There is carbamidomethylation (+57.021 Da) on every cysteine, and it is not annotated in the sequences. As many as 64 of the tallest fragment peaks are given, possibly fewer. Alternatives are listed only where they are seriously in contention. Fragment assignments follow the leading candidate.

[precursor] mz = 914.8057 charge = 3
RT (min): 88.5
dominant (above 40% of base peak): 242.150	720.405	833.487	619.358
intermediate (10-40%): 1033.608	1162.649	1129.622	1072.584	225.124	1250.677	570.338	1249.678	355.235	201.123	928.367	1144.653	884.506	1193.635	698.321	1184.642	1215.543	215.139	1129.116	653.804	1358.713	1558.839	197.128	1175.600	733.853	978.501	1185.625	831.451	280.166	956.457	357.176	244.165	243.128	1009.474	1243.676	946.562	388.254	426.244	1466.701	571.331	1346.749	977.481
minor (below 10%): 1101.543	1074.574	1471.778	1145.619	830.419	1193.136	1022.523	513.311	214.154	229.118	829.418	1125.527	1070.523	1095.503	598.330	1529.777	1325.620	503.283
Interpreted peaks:
- VAA internal, 242.15
- y6, 720.41
- y7, 833.49
- y5, 619.36
- y9, 1033.61
- y10, 1162.65
- VAAL internal, 355.24
- b8, 928.37
- y10-H2O, 1144.65
- b13²⁺, 698.32
- b12-H2O²⁺, 653.80
- b14²⁺, 733.85
- y8, 946.56
- b14, 1466.70
- y12, 1346.75
- b21-H2O²⁺, 1101.54
- y10-NH3, 1145.62
Candidate: GEHETPYNPVTVAALESLLTPYLAR as its M+1 isotope
Posterior probability: 90%
Not ruled out: none
Modified residues: none
Elemental formula: C124H193N31O39
Monoisotopic mass: 2740.4072 Da
Bond coverage: 9 of 24
Neutral mass: 2741.395 Da (M+1 peak)

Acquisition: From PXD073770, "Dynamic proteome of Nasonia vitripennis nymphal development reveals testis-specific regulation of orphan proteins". Species sampled: Nasonia vitripennis. Proteins were digested with trypsin. Run on Q Exactive HF.